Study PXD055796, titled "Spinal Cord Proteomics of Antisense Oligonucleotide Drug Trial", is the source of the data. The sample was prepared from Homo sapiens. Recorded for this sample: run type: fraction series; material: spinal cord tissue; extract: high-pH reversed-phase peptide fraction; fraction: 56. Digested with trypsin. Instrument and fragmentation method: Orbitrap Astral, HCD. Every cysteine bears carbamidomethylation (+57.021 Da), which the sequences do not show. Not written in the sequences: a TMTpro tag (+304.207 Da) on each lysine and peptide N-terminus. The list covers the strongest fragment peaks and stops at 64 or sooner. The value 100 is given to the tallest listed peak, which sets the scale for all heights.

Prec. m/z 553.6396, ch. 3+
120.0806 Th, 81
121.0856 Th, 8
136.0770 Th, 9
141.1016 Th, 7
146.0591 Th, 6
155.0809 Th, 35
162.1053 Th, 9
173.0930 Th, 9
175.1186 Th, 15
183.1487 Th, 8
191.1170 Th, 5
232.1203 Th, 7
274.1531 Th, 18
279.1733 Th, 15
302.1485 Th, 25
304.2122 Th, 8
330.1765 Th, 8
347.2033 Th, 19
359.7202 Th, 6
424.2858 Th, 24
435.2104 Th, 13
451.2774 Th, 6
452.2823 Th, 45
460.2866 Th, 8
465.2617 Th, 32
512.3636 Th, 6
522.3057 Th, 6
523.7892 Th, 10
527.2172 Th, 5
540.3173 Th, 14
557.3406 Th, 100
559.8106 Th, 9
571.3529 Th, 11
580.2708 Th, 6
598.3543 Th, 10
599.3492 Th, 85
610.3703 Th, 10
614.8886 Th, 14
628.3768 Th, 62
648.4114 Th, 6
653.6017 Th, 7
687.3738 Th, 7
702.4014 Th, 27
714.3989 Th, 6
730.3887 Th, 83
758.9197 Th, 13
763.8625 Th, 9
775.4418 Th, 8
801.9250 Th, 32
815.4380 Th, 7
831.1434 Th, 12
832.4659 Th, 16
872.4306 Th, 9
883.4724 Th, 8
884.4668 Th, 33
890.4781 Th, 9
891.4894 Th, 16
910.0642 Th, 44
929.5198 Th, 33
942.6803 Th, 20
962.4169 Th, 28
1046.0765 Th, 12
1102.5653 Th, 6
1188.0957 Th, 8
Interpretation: FFMPGFAPLTAR, firm
Mods: only the fixed ones
Precursor error: -0.3 ppm
Matched intensity: 66%
Backbone bonds with an ion: 10 of 11
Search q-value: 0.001
Termini: one end was not made by the enzyme
Order taken from the database: T10-A11
Peak labels: 120.08 = imm. F, 121.09 = imm. F isotope, 155.08 = int(PG), 173.09 = int(TA), 175.12 = y1, 279.17 = y5++, 302.15 = int(PGF), 330.18 = y3-NH3, 347.20 = y3, 424.29 = a1, 452.28 = b1, 460.29 = y4, 465.26 = y9++, 540.32 = y5-NH3, 557.34 = y5, 571.35 = a2, 599.35 = b2, 610.37 = y6-H2O, 628.38 = y6, 702.40 = a3, 730.39 = b3, 775.44 = y7, 815.44 = y8-NH3, 832.47 = y8, 884.47 = b5, 929.52 = y9, 1102.57 = b7